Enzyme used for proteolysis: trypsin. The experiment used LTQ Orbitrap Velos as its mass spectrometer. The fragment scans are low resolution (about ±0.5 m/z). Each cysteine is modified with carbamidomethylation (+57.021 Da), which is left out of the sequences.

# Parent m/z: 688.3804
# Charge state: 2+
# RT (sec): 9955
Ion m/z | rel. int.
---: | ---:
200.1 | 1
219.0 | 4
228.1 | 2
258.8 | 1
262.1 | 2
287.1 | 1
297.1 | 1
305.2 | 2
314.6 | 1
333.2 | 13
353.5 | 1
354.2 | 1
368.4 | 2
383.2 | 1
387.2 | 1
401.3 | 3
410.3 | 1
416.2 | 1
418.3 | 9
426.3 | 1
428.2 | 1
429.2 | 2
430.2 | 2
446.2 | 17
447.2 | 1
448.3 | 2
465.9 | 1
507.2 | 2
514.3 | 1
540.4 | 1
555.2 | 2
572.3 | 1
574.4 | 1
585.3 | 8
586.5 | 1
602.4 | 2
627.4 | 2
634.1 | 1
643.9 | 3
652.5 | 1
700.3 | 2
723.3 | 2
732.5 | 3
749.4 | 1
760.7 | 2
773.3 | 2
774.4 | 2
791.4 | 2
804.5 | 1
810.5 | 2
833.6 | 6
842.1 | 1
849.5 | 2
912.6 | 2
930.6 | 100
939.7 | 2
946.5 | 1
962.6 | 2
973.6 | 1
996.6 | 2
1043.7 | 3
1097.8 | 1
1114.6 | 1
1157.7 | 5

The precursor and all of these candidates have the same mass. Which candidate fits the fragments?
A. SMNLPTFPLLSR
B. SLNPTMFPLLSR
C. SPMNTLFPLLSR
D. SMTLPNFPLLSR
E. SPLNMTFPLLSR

Candidate A.

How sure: 99%
Annotated peaks: 219.0 [b2] | 262.1 [y2] | 333.2 [b3] | 418.3 [a4] | 429.2 [b4-NH3] | 446.2 [b4] | 447.2 [b4 iso1] | 585.3 [y5] | 586.5 [y5 iso1] | 732.5 [y6] | 774.4 [b7-NH3] | 833.6 [y7] | 912.6 [y8-H2O] | 930.6 [y8] | 1043.7 [y9] | 1157.7 [y10]